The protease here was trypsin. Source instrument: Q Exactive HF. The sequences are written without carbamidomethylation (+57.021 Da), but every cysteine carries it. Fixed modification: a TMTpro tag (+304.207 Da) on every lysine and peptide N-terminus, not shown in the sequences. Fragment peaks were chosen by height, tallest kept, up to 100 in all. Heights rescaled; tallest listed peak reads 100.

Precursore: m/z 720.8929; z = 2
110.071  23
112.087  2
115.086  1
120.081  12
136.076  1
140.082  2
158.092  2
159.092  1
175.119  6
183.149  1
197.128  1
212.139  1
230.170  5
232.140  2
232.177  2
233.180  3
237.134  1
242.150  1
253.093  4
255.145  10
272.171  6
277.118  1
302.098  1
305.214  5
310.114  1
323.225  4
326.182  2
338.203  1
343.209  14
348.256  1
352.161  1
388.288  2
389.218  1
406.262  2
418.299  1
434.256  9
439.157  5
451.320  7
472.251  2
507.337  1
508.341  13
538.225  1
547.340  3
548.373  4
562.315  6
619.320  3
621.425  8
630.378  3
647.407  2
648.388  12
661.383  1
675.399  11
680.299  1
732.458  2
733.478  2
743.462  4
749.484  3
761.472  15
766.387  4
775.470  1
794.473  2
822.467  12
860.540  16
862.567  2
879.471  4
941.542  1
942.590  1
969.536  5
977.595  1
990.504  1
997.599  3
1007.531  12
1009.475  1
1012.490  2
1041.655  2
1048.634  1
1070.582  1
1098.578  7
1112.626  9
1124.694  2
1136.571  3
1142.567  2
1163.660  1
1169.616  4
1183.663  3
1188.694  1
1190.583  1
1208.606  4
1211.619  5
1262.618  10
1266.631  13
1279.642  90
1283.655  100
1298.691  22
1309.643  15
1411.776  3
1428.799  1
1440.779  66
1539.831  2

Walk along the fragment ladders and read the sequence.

With a charge of 2+, the precursor at m/z 720.8929 amounts to 1439.771 Da as a neutral molecule.

y series | from C-terminus | start H2O + H+ (19.018):
y1 175.119: +156.101 = R
y2 272.171: +97.052 = P
y3 343.209: +71.038 = A
y4 472.251: +129.042 = E
y5 619.320: +147.069 = F
y6 766.387: +147.067 = F
y7 879.471: +113.084 = L/I
y8 1007.531: +128.060 = Q
From the final y ion to the full peptide (MH+): 433.25 = E with the terminal +304.21

b-ion series, N-terminus onward, starting at 1.007 (a proton):
b1 434.256: +433.249 = E with the terminal +304.21
b2 562.315: +128.059 = Q
b3 675.399: +113.084 = L/I
b4 822.467: +147.068 = F
b5 969.536: +147.069 = F
b6 1098.578: +129.042 = E
b7 1169.616: +71.038 = A
Between the last b ion and the whole peptide (MH+ - H2O): 253.15 = a gap, perhaps P + R

Matched peptide: EQLFFEAPR. Calculated mass: 1439.773 Da. Note that the steps do not separate L from I.

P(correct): 99%
Interpreted peaks:
- 175.12: y1
- 272.17: y2
- 343.21: y3
- 472.25: y4
- 619.32: y5
- 766.39: y6
- 879.47: y7
- 1007.53: y8
- 434.26: b1
- 562.32: b2
- 675.40: b3
- 822.47: b4
- 969.54: b5
- 1098.58: b6
- 1169.62: b7
- 158.09: y1-NH3
- 255.15: y2-NH3
- 326.18: y3-NH3
- 990.50: y8-NH3
- 406.26: a1
- 647.41: a3
- 794.47: a4
- 941.54: a5
- 1070.58: a6
- 1440.78: parent
- 112.09: Imm-R-NH3
- 120.08: Imm-F
- 305.21: whole tag